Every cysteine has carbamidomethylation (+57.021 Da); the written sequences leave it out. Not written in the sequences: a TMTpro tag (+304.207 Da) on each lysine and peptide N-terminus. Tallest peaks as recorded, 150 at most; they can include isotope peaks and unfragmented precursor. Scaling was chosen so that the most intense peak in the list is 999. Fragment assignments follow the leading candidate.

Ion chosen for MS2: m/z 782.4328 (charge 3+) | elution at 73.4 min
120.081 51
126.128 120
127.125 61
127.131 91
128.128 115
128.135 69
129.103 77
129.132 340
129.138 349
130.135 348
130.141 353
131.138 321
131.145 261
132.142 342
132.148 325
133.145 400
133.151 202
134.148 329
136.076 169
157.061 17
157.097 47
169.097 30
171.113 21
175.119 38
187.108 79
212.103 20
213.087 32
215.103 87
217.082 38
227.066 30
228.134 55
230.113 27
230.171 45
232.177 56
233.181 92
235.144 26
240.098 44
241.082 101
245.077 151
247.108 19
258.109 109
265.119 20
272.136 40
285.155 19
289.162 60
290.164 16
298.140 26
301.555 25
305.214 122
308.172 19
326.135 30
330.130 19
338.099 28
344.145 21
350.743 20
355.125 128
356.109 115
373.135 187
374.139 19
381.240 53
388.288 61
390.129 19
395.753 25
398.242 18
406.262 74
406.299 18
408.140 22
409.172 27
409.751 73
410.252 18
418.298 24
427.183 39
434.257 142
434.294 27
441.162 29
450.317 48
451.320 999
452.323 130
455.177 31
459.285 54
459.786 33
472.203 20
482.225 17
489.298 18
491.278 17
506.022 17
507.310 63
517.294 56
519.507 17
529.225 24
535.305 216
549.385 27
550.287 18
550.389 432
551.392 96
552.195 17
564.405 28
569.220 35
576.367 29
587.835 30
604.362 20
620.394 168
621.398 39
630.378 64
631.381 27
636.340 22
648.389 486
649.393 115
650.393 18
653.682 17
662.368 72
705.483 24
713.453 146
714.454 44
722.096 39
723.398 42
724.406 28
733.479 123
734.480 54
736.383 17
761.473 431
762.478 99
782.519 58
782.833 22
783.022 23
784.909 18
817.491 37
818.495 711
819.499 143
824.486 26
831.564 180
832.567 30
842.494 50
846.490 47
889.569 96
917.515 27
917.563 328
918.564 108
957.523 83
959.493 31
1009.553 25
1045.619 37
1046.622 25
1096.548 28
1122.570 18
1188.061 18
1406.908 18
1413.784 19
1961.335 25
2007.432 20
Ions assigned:
- y1 +K, 451.320
- y2 +V, 550.389
- y3 +Y, 713.453
- y4 +E, 842.494
- y5 +D, 957.523
- b1 +E, 434.257
- b2 +T, 535.305
- b3 +L, 648.389
- b4 +L, 761.473
- b5 +G, 818.495
- b6 +V, 917.563
- b7 +Q, 1045.619
- y1-NH3, 434.294
- y4-H2O, 824.486
- b2-H2O, 517.294
- b3-H2O, 630.378
- a1, 406.262
- a2, 507.310
- a3, 620.394
- a4, 733.479
- a6, 889.569
- int. GV-CO, 129.103
- int. GV, 157.097
- int. LG, 171.113
- int. DV-CO, 187.108
- int. DV, 215.103
- int. ED-CO, 217.082
- int. ED-H2O, 227.066
- int. VQ, 228.134
- int. QE-CO, 230.113
- int. QE-H2O, 240.098
- int. ED, 245.077
- int. QE, 258.109
- int. GVQ, 285.155
- int. EDV-H2O, 326.135
- int. DVD, 330.130
- int. EDV, 344.145
- int. QED-H2O, 355.125
- int. QED, 373.135
- int. DEY-H2O, 390.129
- int. LGVQ, 398.242
- int. DEY, 408.140
- int. VQED, 472.203
- Imm-Y, 136.076
- whole tag, 305.214
- reporter ion, 126.128
- reporter ion, 127.125
- reporter ion, 127.131
- reporter ion, 128.128
- reporter ion, 128.135
- reporter ion, 129.132
- reporter ion, 129.138
- reporter ion, 130.135
- reporter ion, 130.141
- reporter ion, 131.138
- reporter ion, 131.145
- reporter ion, 132.142
- reporter ion, 132.148
- reporter ion, 133.145
- reporter ion, 133.151
- reporter ion, 134.148
- int. QED isotope, 374.139
- y1 isotope, 452.323
- y2 isotope, 551.392
- a3 isotope, 621.398
- b3-H2O isotope, 631.381
- b3 isotope, 649.393
- b3 2nd isotope, 650.393
- y3 isotope, 714.454
- a4 isotope, 734.480
- b4 isotope, 762.478
- b5 isotope, 819.499
- b6 isotope, 918.564
- b7 isotope, 1046.622
Peptide matches:
1) ETLLGVQEDVDEYVK 0.99
Modifications: only the fixed ones | Calculated monoisotopic mass: 2344.2659 Da | Matched intensity: 81% | Backbone bonds with an ion: 12 of 14 | Protein match: Reticulocalbin-2 (Rcn2, Q62703) | Protein positions: 45-59 | Taxon: Rattus norvegicus | Observed mass: 2344.277 Da
Probable second peptide in the scan: DLELAYQLHGLLNTGDNR (3+, m/z 782.75): y1 175.119, y2 289.162, b3 662.368, b5 846.490, y9 959.493, b6 1009.553, y10 1096.548

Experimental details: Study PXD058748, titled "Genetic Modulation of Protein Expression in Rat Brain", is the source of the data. The sample under study is from Rattus norvegicus. The sample: material: whole brain. The digest was prepared with trypsin. Setup: Orbitrap Fusion, HCD.